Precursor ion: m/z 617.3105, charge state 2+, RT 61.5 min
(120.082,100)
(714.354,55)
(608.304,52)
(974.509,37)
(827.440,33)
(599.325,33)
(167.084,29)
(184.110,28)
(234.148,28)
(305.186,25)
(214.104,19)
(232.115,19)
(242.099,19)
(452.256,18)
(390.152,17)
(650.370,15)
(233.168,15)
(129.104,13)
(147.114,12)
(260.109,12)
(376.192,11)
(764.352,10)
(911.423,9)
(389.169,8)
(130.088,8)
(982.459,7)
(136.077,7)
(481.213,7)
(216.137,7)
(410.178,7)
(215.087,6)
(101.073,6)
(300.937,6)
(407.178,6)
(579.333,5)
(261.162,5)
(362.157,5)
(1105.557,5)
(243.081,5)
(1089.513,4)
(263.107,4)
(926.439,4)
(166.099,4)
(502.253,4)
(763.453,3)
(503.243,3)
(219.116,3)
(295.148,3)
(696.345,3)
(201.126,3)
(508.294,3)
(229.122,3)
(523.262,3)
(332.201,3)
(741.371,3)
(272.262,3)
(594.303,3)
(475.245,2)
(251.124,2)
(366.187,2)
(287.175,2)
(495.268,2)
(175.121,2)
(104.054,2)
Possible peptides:
1. QMFLDFFASK (confidence 0.99)
Modified residues: none
Monoisotopic mass: 1232.5900 Da
Bonds covered: 9 of 9
Neutral mass: 1232.606 Da
Order not fixed by the main ion series: none
Fragment matches: 101.073 -> a1, 104.054 -> immonium M, 120.082 -> immonium F, 129.104 -> y1-H2O, 130.088 -> y1-NH3, 147.114 -> y1, 201.126 -> internal LD-CO, 216.137 -> y2-H2O, 219.116 -> internal FA, 229.122 -> internal LD, 232.115 -> a2, 233.168 -> internal FL-CO, 234.148 -> y2, 242.099 -> b2-H2O, 243.081 -> b2-NH3, 260.109 -> b2, 261.162 -> internal FL, 263.107 -> internal DF, 287.175 -> y3-H2O, 295.148 -> internal FF, 305.186 -> y3, 366.187 -> internal FFA, 376.192 -> internal FLD, 389.169 -> b3-H2O, 390.152 -> b3-NH3, 407.178 -> b3, 410.178 -> internal DFF, 452.256 -> y4, 481.213 -> internal DFFA, 502.253 -> b4-H2O, 503.243 -> b4-NH3, 523.262 -> internal FLDF, 599.325 -> y5, 608.304 -> precursor-H2O(2+), 696.345 -> y6-H2O, 714.354 -> y6, 764.352 -> b6-H2O, 827.440 -> y7, 911.423 -> b7-H2O, 974.509 -> y8, 982.459 -> b8-H2O, 1105.557 -> y9
Likely also present: FGLDHEINYIAASFVR/3 at m/z 617.99, with 175.121 -> y1, 508.294 -> y4, 579.333 -> y5, 650.370 -> y6, 763.453 -> y7, 1089.513 -> b9

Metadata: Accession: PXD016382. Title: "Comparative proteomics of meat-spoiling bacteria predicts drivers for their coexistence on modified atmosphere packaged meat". Conditions of this sample: material: bacterial cells; medium: meat simulation medium; time: exponential growth phase. enzyme=trypsin. The peptide ions were fragmented by HCD; the mass spectrometer was Q Exactive HF-X.